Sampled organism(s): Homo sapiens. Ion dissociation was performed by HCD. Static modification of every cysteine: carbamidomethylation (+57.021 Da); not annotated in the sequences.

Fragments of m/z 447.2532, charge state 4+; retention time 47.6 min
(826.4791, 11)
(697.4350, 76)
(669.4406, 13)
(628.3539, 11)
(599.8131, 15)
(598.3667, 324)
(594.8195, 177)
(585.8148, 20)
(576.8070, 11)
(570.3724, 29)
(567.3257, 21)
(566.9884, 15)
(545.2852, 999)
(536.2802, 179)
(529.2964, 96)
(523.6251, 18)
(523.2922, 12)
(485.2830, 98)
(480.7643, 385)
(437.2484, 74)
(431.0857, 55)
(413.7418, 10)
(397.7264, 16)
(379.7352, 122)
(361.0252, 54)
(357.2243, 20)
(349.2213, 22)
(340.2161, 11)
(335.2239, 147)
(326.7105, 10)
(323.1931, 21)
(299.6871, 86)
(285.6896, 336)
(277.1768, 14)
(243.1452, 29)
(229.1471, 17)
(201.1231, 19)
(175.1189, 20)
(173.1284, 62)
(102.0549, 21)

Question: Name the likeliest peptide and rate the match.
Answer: SLRQLVESDINSLRR
Confidence: secure, 99%

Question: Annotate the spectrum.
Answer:
* 175.1189 = y1
* 323.1931 = y5^2
* 379.7352 = y6^2
* 437.2484 = y7^2
* 480.7643 = y8^2
* 545.2852 = y9^2
* 594.8195 = y10^2
* 529.2964 = y13^3
* 566.9884 = y14^3
* 201.1231 = b2
* 357.2243 = b3
* 485.2830 = b4
* 243.1452 = b4^2
* 598.3667 = b5
* 299.6871 = b5^2
* 697.4350 = b6
* 349.2213 = b6^2
* 826.4791 = b7
* 413.7418 = b7^2
* 628.3539 = y5-NH3
* 536.2802 = y9-H2O^2
* 585.8148 = y10-H2O^2
* 340.2161 = b6-H2O^2
* 173.1284 = a2
* 570.3724 = a5
* 669.4406 = a6
* 102.0549 = imm E
* 567.3257 = y14^3 M+1

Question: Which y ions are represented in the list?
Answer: y1, y5, y6, y7, y8, y9, y10, y13 and y14.

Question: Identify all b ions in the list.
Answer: b2, b3, b4, b5, b6 and b7.